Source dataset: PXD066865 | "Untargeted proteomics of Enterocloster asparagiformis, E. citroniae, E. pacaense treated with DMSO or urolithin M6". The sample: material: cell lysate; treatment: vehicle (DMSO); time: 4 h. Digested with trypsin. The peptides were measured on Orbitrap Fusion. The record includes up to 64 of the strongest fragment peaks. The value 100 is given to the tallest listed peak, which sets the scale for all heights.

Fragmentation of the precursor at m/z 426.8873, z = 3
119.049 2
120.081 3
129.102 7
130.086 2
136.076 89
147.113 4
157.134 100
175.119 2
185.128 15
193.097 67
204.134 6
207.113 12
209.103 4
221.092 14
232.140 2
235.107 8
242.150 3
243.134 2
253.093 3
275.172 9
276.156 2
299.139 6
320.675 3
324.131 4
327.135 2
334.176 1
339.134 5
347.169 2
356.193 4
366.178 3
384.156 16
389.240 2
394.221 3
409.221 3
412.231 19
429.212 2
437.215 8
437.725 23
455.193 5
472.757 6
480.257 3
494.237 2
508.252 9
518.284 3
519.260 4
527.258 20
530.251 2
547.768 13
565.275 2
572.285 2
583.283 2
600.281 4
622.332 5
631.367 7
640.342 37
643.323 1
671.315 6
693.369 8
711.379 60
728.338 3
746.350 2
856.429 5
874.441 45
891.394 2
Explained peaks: 129.10 = y1-H2O; 130.09 = y1-NH3; 136.08 = imm Y; 147.11 = y1; 157.13 = a2; 185.13 = b2; 193.10 = int GY-CO; 204.13 = y2; 207.11 = int YA-CO; 209.10 = int HA; 221.09 = int GY; 235.11 = int YA; 242.15 = b3; 253.09 = int DH; 275.17 = y3; 299.14 = int YY-CO; 320.68 = y6 2+; 324.13 = int DHA; 327.14 = int YY; 334.18 = int IGY; 356.19 = y7 2+; 366.18 = int LDH; 384.16 = int GYY; 394.22 = y4-H2O; 412.23 = y4; 429.21 = y8-NH3 2+; 437.22 = int ALDH; 437.73 = y8 2+; 455.19 = int GYYA; 519.26 = y9 2+; 527.26 = y5; 547.77 = y10 2+; 622.33 = y6-H2O; 640.34 = y6; 693.37 = y7-H2O; 711.38 = y7; 856.43 = y8-H2O; 874.44 = y8
Putative IDs:
  AIGYYALDHAGK [very strong]
PTMs: none
Calculated mass: 1277.6404 Da
Precursor error: -0.3 ppm
Intensity explained: 89%
Bonds covered: 10 of 11
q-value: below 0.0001
Protein: Bifunctional diguanylate cyclase/phosphodiesterase (WMQ36_24995, A0ABV1DEK7)
Organism: Enterocloster hominis
Order not fixed by the main ion series: A1-I2